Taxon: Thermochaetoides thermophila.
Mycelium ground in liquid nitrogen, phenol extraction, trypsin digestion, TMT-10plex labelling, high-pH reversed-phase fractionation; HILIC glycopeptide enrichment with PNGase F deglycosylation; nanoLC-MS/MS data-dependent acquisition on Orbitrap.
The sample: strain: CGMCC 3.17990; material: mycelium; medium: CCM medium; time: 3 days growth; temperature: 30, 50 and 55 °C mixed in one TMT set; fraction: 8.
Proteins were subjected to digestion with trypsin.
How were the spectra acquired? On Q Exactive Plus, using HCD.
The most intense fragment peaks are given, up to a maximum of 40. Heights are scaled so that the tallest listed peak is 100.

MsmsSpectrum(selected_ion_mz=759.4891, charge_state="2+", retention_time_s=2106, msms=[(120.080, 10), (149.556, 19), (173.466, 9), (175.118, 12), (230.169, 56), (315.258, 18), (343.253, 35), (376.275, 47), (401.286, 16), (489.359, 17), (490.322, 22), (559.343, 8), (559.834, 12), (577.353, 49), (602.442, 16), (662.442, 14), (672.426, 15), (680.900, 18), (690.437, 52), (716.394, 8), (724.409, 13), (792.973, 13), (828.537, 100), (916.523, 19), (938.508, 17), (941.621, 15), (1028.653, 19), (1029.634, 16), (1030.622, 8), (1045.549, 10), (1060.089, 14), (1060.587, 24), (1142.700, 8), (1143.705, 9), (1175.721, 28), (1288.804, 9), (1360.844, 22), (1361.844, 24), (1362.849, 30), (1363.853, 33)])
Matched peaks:
120.080 → F immonium
230.169 → cleaved tag
315.258 → a1
343.253 → b1
376.275 → y1
489.359 → y2
490.322 → b2
559.343 → b3-18
577.353 → b3
602.442 → y3
662.442 → a4
672.426 → b4-18
690.437 → b4
828.537 → y5
941.621 → y6
1028.653 → y7
1142.700 → b8
1143.705 → b8 13C
1175.721 → y8
Candidates:
#1 (tmt)-LFSLPELLK(tmt), probability 0.99
Modifications: a TMT 6/10/11-plex tag on the N-terminus and a TMT 6/10/11-plex tag on K9 | Formula: C68[13C]8H126N12[15N]2O17 | Calculated mass: 1516.9634 Da | Precursor error: +0.1 ppm | Matched intensity: 61% | Bonds covered: 7 of 8 | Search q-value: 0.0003 | Order taken from the database: P5-E6